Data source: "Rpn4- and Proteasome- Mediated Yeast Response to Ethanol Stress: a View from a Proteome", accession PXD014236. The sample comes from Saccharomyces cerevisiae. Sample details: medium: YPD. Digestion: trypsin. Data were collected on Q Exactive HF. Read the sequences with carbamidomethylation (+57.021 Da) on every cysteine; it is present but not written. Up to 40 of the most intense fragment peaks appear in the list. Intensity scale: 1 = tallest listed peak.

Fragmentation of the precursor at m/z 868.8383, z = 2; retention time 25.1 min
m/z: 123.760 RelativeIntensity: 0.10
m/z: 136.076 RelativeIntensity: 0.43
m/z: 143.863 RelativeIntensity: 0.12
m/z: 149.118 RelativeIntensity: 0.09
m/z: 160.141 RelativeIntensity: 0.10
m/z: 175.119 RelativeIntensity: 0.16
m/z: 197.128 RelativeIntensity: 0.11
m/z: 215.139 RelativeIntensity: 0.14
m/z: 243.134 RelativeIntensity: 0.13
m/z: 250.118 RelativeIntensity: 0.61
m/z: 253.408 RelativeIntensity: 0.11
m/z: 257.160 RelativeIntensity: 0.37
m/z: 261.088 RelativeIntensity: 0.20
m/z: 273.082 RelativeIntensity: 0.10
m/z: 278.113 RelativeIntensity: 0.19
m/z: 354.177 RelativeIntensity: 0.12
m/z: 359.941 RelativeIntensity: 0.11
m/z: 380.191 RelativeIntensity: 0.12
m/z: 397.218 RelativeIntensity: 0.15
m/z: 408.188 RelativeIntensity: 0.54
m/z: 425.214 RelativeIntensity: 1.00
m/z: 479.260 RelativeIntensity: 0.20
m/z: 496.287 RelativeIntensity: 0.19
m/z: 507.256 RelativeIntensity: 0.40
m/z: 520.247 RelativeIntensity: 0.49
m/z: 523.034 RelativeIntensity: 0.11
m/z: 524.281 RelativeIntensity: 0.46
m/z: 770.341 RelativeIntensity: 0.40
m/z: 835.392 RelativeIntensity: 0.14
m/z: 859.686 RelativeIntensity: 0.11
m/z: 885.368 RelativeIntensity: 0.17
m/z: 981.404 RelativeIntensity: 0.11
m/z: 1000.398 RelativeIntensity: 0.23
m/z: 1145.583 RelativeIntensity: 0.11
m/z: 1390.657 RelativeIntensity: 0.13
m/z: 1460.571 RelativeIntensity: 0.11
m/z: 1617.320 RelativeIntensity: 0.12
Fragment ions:
immonium Y	136.076
y1+	175.119
a2+	250.118
b2-NH3+	261.088
b2+	278.113
y5+	520.247
y7+	770.341
y8+	885.368
y9+	1000.398
Candidate sequences:
* NYGSSNNDDSYGSSNR (confidence 0.90)
Modifications: none; Theoretical neutral mass: 1735.6670 Da; Mass error: -2.8 ppm; Intensity explained: 34%; Bonds covered: 6 of 15; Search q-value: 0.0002; Source protein: Stress protein DDR48 (DDR48, P18899); Protein positions: 403-418; Cleavage: one end was not made by the enzyme